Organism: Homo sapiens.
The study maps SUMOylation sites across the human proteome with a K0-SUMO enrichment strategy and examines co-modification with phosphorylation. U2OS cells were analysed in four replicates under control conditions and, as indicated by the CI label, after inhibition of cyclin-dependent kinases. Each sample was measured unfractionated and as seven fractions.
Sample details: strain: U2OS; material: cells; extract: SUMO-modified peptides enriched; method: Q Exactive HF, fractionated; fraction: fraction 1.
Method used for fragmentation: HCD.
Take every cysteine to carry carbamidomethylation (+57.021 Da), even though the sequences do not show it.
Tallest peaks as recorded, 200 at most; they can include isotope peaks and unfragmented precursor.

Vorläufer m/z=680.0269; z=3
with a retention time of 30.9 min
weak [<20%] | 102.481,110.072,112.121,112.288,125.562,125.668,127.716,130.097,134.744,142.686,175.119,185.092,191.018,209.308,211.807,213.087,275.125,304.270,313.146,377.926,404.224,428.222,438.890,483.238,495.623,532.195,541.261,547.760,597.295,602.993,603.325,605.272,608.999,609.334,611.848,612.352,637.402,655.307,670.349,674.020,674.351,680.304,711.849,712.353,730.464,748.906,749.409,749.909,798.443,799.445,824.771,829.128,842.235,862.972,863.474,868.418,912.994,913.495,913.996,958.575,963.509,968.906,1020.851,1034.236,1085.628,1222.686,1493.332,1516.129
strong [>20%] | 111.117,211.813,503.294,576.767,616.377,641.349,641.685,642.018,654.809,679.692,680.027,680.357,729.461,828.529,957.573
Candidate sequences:
* DPTQVHHHQEVILVQTR with an M+1 precursor (prob. 90%)
Modifications: none
Chemical formula: C88H141N29O27
Calculated monoisotopic mass: 2036.0552 Da
Intensity explained: 65%
Cleavages seen: 13 of 16
Species: Homo sapiens
Precursor neutral mass: 2037.059 Da (M+1 peak)
Order not fixed by the main ion series: T3-Q4, Q15-T16
Annotated peaks: 680.027: precursor 3+ isotope, 679.692: precursor 3+, 641.349: y16 3+, 680.357: precursor 3+ 2nd isotope, 641.685: y16 3+ isotope, 616.377: y5, 729.461: y6, 957.573: y8, 654.809: b11 2+, 828.529: y7, 642.018: y16 3+ 2nd isotope, 503.294: y4, 1085.628: y9, 611.848: y10 2+, 749.409: y12 2+ isotope, 674.020: precursor-NH3 3+, 185.092: a2, 748.906: y12 2+, 110.072: imm H, 404.224: y3, 913.495: y15 2+ isotope, 608.999: y15 3+, 912.994: y15 2+, 609.334: y15 3+ isotope, 674.351: precursor-NH3 3+ isotope, 655.307: b11 2+ isotope, 730.464: y6 isotope, 1222.686: y10, 913.996: y15 2+ 2nd isotope, 541.261: b5, 958.575: y8 isotope, 798.443: y13 2+, 213.087: b2, 275.125: internal HH, 605.272: b10 2+, 612.352: y10 2+ isotope, 175.119: y1, 749.909: y12 2+ 2nd isotope